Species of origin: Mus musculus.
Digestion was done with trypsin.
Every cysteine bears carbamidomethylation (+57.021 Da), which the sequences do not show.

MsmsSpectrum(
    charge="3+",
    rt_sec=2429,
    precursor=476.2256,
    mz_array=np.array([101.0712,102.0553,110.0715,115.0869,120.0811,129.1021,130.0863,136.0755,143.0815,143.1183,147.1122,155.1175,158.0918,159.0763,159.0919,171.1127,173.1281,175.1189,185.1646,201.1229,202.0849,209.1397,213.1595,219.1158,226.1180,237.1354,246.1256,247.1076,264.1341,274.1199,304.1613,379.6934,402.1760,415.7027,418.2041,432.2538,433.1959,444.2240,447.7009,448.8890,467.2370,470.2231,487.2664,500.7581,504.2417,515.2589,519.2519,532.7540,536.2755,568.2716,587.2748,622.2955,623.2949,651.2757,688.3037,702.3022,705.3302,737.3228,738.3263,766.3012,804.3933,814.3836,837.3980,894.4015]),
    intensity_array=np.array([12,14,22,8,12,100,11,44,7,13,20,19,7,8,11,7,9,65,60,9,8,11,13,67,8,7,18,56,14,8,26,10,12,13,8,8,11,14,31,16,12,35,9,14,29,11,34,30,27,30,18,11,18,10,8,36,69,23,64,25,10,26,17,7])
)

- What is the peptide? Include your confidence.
  1. QYAGLKDM[Oxidation]AEER	99%

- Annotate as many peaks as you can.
  175.1189 [y1] | 304.1613 [y2] | 504.2417 [y4] | 651.2757 [y5] | 766.3012 [y6] | 894.4015 [y7] | 447.7009 [y7++] | 532.7540 [y9++] | 568.2716 [y10++] | 158.0918 [y1-NH3] | 587.2748 [y5-CH4SO] | 702.3022 [y6-CH4SO] | 415.7027 [y7-CH4SO++] | 500.7581 [y9-CH4SO++] | 536.2755 [y10-CH4SO++] | 274.1199 [b2-H2O] | 402.1760 [b4-H2O] | 515.2589 [b5-H2O] | 379.6934 [b7-H2O++] | 101.0712 [a1] | 264.1341 [a2] | 470.2231 [precursor-H2O+++] | 102.0553 [imm E] | 136.0755 [imm Y]

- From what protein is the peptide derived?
  Spectrin beta chain, erythrocytic (Sptb, P15508), residues 1663 to 1674.

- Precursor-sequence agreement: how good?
  Since the calculated m/z is 476.2259, the error works out to -0.6 ppm.

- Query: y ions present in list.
  y1, y2, y4, y5, y6, y7, y9 and y10.